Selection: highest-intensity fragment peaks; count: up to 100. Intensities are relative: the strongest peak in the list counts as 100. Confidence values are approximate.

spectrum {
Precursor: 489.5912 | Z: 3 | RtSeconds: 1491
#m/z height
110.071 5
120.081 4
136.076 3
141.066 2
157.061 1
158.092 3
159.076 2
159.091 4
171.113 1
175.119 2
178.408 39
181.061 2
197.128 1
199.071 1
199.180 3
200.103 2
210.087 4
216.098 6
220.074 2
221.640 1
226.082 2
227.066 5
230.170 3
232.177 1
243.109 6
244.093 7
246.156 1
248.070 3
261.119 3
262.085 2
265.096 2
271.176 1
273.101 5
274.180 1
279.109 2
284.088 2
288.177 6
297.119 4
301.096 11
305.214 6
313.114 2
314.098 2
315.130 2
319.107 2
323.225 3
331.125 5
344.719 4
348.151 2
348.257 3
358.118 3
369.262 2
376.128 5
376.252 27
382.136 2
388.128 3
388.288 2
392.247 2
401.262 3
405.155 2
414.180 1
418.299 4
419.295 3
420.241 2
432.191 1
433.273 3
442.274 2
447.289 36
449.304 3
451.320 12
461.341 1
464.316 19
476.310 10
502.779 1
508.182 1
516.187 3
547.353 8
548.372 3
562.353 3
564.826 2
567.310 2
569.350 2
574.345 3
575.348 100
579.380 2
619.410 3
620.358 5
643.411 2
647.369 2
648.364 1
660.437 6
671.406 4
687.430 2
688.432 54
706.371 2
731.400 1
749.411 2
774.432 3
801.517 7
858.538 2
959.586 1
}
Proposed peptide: (tmtpro)-AAQLIGTC(cam)SQN 0.99
Mods: a TMTpro tag on the N-terminus and carbamidomethylation on C8; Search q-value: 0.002; Taxon: Homo sapiens; Specificity: one end was not made by the enzyme
Fragment annotation: 141.066 [internal-GT-H2O] | 159.076 [internal-GT] | 171.113 [internal-IG] | 200.103 [internal-AQ] | 216.098 [internal-SQ] | 220.074 [internal-C(cam)S-CO] | 243.109 [y2-H2O] | 244.093 [y2-NH3] | 248.070 [internal-C(cam)S] | 261.119 [y2] | 262.085 [internal-TC(cam)] | 301.096 [internal-GTC(cam)-H2O] | 305.214 [intact tag] | 319.107 [internal-GTC(cam)] | 331.125 [y3-NH3] | 348.151 [y3] | 348.257 [a1] | 358.118 [internal-C(cam)SQ-H2O] | 376.128 [internal-C(cam)SQ] | 376.252 [b1] | 419.295 [a2] | 432.191 [internal-IGTC(cam)] | 447.289 [b2] | 508.182 [y4] | 547.353 [a3] | 575.348 [b3] | 660.437 [a4] | 671.406 [b4-NH3] | 688.432 [b4] | 801.517 [b5] | 858.538 [b6] | 959.586 [b7]

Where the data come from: This one is from Homo sapiens. Sample conditions: strain: HCT116; material: cell lysate; extract: soluble fraction after 48-58 °C heat gradient; multiplexed treatments: water control, O-acetyl-ADP-ribose, ADP-ribose, nicotinamide, NAD, AMP (1 mM each). Proteins were digested with trypsin. These are HCD spectra acquired on Orbitrap Fusion Lumos.